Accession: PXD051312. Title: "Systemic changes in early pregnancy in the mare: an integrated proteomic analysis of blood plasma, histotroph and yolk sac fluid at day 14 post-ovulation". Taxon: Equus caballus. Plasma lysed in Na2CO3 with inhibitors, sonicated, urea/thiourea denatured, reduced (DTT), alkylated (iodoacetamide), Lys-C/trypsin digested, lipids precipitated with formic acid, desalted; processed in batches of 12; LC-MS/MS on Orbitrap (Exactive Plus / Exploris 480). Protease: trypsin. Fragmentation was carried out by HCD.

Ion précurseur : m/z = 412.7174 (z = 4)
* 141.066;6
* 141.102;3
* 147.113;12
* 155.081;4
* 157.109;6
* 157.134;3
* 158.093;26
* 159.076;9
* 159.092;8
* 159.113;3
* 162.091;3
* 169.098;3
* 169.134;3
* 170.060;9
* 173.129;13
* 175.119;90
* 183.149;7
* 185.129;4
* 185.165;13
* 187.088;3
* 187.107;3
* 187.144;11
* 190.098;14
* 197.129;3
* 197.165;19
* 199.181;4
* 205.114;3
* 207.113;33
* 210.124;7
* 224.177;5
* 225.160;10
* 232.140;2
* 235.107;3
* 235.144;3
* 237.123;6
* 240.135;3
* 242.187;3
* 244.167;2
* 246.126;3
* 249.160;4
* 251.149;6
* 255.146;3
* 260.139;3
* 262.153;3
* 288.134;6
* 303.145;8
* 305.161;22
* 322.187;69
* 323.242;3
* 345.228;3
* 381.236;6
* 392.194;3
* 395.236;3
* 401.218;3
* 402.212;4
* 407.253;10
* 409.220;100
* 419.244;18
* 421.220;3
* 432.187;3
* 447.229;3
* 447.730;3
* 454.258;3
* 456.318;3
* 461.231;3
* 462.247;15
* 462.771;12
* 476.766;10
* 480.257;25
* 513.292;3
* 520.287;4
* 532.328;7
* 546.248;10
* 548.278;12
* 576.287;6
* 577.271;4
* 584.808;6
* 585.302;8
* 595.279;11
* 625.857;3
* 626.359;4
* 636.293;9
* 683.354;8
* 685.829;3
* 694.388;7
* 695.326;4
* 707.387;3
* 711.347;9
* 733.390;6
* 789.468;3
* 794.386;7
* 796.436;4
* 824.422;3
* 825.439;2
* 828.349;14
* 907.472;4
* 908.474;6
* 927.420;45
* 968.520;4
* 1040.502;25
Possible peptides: {"KLVYREYTDASFR": 0.99}
PTMs: none
Monoisotopic mass: 1646.8417 Da
Backbone bonds with an ion: 8 of 12
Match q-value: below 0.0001
Precursor neutral mass: 1646.840 Da
Peak annotations: internal-AS-H2O 141.066, y(1)-H2O 157.109, y(1)-NH3 158.093, internal-AS 159.076, y(1) 175.119, y(3)²⁺ 205.114, internal-SF-CO 207.113, b(2)-H2O 224.177, b(2)-NH3 225.160, internal-SF 235.107, b(2) 242.187, y(2)-NH3 305.161, y(2) 322.187, b(3)-H2O 323.242, y(3)-NH3 392.194, b(6)²⁺ 395.236, y(3) 409.220, internal-VYR 419.244, y(4)-H2O 462.247, b(7)²⁺ 476.766, y(4) 480.257, internal-LVYR 532.328, b(9)-NH3²⁺ 576.287, y(5)-H2O 577.271, b(9)²⁺ 584.808, y(5) 595.279, y(11)-NH3²⁺ 695.326, b(6) 789.468